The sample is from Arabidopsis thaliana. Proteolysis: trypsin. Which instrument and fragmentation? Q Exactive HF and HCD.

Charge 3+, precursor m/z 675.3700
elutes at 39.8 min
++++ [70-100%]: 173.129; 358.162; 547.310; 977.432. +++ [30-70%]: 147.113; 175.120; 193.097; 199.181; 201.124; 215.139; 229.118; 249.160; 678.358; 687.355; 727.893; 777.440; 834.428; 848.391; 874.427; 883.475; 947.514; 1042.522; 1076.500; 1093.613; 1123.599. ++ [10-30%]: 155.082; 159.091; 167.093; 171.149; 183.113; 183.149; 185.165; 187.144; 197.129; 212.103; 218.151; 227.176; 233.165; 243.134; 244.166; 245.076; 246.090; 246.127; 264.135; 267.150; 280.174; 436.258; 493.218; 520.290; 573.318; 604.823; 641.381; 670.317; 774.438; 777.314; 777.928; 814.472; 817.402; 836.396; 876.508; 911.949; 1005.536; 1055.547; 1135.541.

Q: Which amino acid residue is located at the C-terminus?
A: It is lysine (K).

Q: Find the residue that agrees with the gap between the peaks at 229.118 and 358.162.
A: Between the peaks lies a gap of 129.044, matching glutamate (E), for which the residue mass is 129.043.

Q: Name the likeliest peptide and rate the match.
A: LDEIVVFDPLSHDQLRK (confident)

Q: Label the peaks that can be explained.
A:
147.113	y1 +K
883.475	y7
1093.613	y9 +PL
547.310	y9^2
604.823	y10^2 +D
678.358	y11^2 +F
727.893	y12^2 +V
229.118	b2 +LD
358.162	b3 +E
1123.599	b10-H2O
201.124	a2
Looks chimeric with: SLGGRDFDEVLFNHFAAK (3+), giving y2 218.151, y4 436.258, y5 573.318, y6 687.355, y7 834.428, b8 848.391, y8 947.514, b9 977.432, b10 1076.500